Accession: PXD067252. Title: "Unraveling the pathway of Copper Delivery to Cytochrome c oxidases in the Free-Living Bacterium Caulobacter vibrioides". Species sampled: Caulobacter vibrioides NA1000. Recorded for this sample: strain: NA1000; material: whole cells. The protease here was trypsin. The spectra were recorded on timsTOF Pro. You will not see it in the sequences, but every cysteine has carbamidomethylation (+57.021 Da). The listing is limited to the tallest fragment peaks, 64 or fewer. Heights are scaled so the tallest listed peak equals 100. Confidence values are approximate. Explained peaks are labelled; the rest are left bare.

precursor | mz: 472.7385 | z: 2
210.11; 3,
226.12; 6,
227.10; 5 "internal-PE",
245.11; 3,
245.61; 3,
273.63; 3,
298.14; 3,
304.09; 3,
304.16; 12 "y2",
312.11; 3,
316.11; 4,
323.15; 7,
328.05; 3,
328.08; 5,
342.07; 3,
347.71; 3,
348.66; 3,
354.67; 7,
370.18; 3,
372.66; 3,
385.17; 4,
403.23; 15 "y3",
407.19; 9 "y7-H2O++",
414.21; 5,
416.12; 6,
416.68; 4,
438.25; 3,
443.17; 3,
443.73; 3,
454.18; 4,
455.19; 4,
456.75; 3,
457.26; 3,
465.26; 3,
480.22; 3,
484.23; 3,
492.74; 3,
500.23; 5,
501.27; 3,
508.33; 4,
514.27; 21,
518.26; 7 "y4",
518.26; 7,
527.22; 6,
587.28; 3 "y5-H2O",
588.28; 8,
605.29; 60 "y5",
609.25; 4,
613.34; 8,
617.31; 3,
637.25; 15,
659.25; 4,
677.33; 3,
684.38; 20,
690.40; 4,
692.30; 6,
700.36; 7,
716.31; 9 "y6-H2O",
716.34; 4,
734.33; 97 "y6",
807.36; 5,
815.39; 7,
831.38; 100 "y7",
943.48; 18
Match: LPESDVER (confident, 99%)
Modifications: none; Formula: C39H65N11O16; Theoretical neutral mass: 943.4611 Da; Share of listed intensity explained: 53%; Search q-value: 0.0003; From protein: Bifunctional glutamine synthetase adenylyltransferase/adenylyl-removing enzyme (glnE, Q9A4S7); Position in protein: 437-444; Precursor neutral mass: 943.462 Da